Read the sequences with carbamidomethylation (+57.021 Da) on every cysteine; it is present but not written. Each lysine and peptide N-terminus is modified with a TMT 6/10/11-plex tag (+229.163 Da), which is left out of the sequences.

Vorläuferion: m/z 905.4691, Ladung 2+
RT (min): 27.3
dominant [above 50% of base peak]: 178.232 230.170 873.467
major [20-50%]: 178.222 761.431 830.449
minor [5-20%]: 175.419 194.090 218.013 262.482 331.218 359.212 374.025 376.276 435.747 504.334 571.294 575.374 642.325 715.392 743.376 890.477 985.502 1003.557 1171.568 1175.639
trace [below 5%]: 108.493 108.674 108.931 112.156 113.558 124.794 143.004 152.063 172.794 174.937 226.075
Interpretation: EM[Oxidation]EATIEGEAQK (firm)
PTMs: oxidation on M2
Chemical formula: C70[13C]8H130N16[15N]2O28S
Error: +0.3 ppm
Share of listed intensity explained: 58%
Species: Rattus norvegicus
Order not shown by the fragments: M2-E3, A4-T5, G8-E9
Peak identities:
873.467	parent-CH4SO++
230.170	tag ion
761.431	y5
743.376	b5-CH4SO
376.276	y1
890.477	y6
359.212	b1
985.502	b7-CH4SO
575.374	y3
1175.639	y9
1171.568	b9-CH4SO
331.218	a1
504.334	y2
571.294	b3-CH4SO
1003.557	y7
642.325	b4-CH4SO

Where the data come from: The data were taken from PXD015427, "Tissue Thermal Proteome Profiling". The sample material stems from Rattus norvegicus. Protease for the digest: trypsin. MS/MS on Q Exactive, fragmentation by HCD.